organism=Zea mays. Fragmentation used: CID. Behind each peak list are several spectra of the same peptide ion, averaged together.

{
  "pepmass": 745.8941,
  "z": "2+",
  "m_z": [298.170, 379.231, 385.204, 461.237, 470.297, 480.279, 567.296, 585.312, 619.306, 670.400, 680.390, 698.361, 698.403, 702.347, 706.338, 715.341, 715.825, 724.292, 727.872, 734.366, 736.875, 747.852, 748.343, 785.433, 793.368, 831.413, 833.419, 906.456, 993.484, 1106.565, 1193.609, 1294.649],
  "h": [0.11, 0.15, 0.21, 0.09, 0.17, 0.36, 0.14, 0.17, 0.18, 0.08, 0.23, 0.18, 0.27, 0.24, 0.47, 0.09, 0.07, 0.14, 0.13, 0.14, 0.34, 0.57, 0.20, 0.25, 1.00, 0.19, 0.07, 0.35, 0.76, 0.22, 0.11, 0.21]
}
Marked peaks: 461.237: y4, 619.306: y6, 706.338: y7, 793.368: y8, 906.456: y9, 993.484: y10, 1106.565: y11, 1193.609: y12, 1294.649: y13, 298.170: b3, 385.204: b4, 585.312: b6, 698.403: b7, 785.433: b8, 480.279: b5-18, 567.296: b6-18, 680.390: b7-18, 670.400: a7, 736.875: p-18^2+
Proposed peptide: PVTSLSLSSGTTQGR (prob. 0.99)
Formula: C61H107N19O24
Matched intensity: 70%
Cleavages seen: 9 of 14
Order not fixed by the main ion series: P1-V2, G10-T11, T12-R15